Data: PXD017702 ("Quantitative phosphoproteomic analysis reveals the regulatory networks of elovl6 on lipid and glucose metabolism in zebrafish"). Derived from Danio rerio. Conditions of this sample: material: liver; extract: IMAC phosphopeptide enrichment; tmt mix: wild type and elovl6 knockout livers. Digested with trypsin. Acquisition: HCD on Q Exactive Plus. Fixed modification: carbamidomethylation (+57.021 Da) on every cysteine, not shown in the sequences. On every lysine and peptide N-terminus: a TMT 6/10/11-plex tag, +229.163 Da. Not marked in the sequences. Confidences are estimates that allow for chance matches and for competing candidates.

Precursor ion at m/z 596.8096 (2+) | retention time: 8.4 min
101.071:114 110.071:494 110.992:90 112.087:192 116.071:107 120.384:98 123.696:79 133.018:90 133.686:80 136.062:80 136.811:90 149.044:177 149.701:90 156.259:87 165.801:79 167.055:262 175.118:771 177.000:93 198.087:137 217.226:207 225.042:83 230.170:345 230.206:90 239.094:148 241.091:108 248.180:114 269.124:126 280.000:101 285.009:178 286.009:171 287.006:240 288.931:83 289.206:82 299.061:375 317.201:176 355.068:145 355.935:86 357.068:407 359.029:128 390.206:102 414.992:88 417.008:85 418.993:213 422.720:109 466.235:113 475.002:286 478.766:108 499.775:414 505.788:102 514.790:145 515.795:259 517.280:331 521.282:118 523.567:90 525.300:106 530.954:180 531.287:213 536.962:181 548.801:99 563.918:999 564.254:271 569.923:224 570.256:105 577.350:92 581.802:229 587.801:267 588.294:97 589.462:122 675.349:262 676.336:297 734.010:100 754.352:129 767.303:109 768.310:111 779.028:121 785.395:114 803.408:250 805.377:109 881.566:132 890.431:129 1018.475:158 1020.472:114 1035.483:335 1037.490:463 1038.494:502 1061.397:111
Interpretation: SAEASQSQR
Estimated probability: 99%
Competing matches: none
Chemical formula: C44[13C]4H82N15[15N]O19; Mass error: -0.0 ppm; Bonds covered: 7 of 8; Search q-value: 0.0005; Taxon: Danio rerio; Observed mass: 1191.605 Da
Fragment matches:
- 101.07: imm. Q
- 112.09: imm. R-NH3
- 175.12: y1
- 230.17: tag ion
- 289.21: a1
- 317.20: b1
- 390.21: y3
- 517.28: b3
- 587.80: p-H2O^2
- 588.29: p-NH3^2
- 675.35: b5
- 676.34: y6
- 785.40: b6-H2O
- 803.41: b6
- 805.38: y7
- 890.43: b7